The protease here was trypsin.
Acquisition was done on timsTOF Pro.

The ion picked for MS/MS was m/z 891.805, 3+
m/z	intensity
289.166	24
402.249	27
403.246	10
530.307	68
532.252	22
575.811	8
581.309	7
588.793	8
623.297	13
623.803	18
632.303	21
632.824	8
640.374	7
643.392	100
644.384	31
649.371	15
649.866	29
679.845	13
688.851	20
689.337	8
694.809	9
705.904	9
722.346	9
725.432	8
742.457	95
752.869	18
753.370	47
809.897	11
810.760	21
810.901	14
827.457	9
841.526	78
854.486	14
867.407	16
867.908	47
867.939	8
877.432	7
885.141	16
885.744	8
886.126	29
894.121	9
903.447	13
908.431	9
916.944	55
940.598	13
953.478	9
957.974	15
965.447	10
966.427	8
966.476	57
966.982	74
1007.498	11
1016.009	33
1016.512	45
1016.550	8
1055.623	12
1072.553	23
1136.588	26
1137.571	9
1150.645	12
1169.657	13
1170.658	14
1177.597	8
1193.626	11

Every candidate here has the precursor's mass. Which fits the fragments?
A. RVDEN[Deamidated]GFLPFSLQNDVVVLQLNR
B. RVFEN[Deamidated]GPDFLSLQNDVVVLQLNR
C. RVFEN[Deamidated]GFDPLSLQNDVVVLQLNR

C
A count of matched b and y ions gives 22 for A, 24 for B and 26 for C.

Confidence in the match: 0.90
Peaks accounted for:
- 289.166: y2+
- 402.249: y3+
- 530.307: y4+
- 643.392: y5+
- 742.457: y6+
- 841.526: y7+
- 940.598: y8+
- 1055.623: y9+
- 1169.657: y10+
- 649.371: y11++
- 705.904: y12++
- 854.486: y15++
- 403.246: b3+
- 966.427: b8+
- 532.252: b9++
- 588.793: b10++
- 632.303: b11++
- 688.851: b12++
- 752.869: b13++
- 809.897: b14++
- 867.407: b15++
- 916.944: b16++
- 966.476: b17++
- 1016.009: b18++
- 1072.553: b19++
- 1136.588: b20++
- 725.432: y6-NH3+
- 623.297: b11-H2O++
- 623.803: b11-NH3++
- 679.845: b12-H2O++
- 908.431: b16-NH3++
- 957.974: b17-NH3++
- 1007.498: b18-NH3++
- 886.126: parent-NH3+++
- 966.982: b17++ iso1
- 1016.512: b18++ iso1
- 1170.658: y10+ iso1